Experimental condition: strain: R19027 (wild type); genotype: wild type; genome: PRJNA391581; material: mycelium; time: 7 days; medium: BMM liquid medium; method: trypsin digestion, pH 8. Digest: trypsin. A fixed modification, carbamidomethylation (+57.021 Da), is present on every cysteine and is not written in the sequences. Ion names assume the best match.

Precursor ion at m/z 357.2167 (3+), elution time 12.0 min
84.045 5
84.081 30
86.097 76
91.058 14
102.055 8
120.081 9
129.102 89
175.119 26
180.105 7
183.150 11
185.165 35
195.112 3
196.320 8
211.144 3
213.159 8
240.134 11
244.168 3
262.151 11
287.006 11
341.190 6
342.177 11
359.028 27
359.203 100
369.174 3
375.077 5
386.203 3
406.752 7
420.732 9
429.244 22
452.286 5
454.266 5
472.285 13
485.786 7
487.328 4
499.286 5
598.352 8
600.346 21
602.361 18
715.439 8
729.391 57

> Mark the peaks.
y3 359.20; immonium L/I 86.10; y6 729.39; a2 185.17; immonium K-NH3 84.08; y1 175.12; y7^2 429.24; y5 600.35; y4 472.29; y2 262.15; y3-NH3 342.18; int. LP-CO 183.15; y7-NH3^2 420.73; immonium E 102.06; b2 213.16; b5 598.35; y3^2 180.11; y8^2 485.79; y3-H2O 341.19; b4-H2O 452.29; immonium E-H2O 84.05; int. IKEQ 499.29; int. KEQ 386.20; int. LP 211.14

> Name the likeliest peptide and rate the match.
VIKEQLPSR - confident